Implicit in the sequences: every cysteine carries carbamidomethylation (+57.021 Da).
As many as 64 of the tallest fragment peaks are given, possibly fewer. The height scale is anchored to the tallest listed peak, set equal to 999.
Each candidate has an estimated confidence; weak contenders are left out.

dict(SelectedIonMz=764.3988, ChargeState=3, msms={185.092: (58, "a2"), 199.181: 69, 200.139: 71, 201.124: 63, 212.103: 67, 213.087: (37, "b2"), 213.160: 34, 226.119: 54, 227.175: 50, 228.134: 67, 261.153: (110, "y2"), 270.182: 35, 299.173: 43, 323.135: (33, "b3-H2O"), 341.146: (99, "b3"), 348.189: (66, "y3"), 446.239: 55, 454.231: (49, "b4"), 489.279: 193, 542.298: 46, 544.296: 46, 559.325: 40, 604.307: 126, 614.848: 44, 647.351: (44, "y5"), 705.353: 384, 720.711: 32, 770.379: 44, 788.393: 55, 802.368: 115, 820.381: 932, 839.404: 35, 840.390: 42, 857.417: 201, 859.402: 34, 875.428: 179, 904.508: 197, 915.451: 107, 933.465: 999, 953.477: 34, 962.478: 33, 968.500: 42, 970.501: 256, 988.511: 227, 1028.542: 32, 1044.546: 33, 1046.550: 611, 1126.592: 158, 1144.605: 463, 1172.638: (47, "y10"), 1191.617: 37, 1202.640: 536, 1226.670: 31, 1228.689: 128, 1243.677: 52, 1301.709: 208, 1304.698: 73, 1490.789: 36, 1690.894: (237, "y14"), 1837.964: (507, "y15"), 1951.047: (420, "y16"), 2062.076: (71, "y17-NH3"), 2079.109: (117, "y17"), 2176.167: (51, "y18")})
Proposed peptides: {"DPQLFSQFRPLLSDWLSNK": 0.99}
PTMs: none | Mass error: -0.0 ppm | Intensity explained: 21% | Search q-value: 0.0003 | Protein: Coatomer subunit gamma (SEC21, P32074) | Residues: 257-275 | Measured neutral mass: 2290.175 Da

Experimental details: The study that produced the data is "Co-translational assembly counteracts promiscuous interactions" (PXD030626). The sample was taken from Saccharomyces cerevisiae. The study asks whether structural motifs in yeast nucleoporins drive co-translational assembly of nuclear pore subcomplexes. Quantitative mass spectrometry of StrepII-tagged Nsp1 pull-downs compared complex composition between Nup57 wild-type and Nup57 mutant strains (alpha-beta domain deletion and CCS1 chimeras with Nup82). Sample conditions: material: affinity pull-down eluate. Digest: trypsin. Instrument of acquisition: Orbitrap Fusion Lumos. These are deconvoluted peaks, so an ion of higher charge, the precursor included, can appear at its 1+ m/z.